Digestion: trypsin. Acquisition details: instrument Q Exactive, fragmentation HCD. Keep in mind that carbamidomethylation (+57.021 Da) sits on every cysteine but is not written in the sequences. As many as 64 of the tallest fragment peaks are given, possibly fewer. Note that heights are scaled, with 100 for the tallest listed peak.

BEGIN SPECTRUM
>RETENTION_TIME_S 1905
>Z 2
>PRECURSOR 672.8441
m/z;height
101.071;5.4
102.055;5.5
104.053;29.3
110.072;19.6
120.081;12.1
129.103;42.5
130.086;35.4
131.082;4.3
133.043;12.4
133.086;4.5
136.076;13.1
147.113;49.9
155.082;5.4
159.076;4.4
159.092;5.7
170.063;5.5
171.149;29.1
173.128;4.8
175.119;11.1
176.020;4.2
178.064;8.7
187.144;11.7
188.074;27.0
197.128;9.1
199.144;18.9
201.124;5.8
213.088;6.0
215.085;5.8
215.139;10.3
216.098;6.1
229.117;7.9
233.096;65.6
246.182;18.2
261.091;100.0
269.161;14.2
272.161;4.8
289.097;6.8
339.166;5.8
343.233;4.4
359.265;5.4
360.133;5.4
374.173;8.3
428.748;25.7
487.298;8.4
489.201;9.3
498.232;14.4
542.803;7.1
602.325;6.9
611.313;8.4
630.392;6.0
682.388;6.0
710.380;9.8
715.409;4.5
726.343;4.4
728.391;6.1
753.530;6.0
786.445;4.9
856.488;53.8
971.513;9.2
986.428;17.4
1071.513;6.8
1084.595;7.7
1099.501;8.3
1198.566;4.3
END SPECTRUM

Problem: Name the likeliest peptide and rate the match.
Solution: MEIDPERDIVK, near certain

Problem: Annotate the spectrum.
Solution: 261.091 b2+, 233.096 a2+, 856.488 y7+, 147.113 y1+, 129.103 y1-H2O+, 130.086 y1-NH3+, 104.053 Imm-M, 428.748 y7++, 246.182 y2+, 986.428 b8+, 498.232 int. DPER, 710.380 int. PERDIV, 489.201 b4+, 971.513 y8+, 611.313 int. PERDI, 374.173 b3+, 1099.501 b9+, 229.117 int. ID, 1084.595 y9+, 542.803 y9++, 1071.513 a9+, 213.088 int. DP, 630.392 y5+, 201.124 int. ID-CO, 102.055 Imm-E, 359.265 y3+, 1198.566 b10+
Probable second peptide in the scan: VVCQAAIDLAQR, 2+, precursor 672.36. Ions: 175.119 y1+, 199.144 b2+, 487.298 y4+, 602.325 y5+, 715.409 y6+, 786.445 y7+